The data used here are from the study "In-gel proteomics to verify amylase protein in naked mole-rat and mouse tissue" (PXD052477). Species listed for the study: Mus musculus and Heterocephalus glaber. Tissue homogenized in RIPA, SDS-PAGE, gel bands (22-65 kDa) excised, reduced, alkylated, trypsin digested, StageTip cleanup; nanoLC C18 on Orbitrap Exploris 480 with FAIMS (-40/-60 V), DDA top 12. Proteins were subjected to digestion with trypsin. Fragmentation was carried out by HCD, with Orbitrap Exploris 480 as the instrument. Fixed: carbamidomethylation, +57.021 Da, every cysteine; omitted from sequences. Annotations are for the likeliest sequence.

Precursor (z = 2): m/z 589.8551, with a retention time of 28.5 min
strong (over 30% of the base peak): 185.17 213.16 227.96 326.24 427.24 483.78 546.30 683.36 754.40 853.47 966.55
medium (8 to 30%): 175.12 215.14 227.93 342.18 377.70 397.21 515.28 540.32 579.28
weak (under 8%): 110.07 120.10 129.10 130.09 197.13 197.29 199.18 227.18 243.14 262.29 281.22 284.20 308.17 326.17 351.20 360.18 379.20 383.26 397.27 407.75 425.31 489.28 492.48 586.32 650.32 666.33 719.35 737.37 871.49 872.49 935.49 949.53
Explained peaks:
- y1 +R, 175.12
- y4 +NSL, 489.28
- y5 +G, 546.30
- y6 +H, 683.36
- y6 2+, 342.18
- y7 +A, 754.40
- y7 2+, 377.70
- y8 +V, 853.47
- y8 2+, 427.24
- y9 +I, 966.55
- y9 2+, 483.78
- y10 2+ +L, 540.32
- b2 +VL, 213.16
- b3 +I, 326.24
- b4 +V, 425.31
- y6-NH3, 666.33
- y7-NH3, 737.37
- y9-NH3, 949.53
- a2, 185.17
- internal LI-CO, 199.18
- internal LI, 227.18
- internal IVA, 284.20
- imm H, 110.07
Possible identities: {"VLIVAHGNSLR": 0.99}
Molecular formula: C52H91N17O14
Explained intensity: 76%
Backbone bonds with an ion: 8 of 10
Measured neutral mass: 1177.696 Da
Stretches of unproven order: N8-L10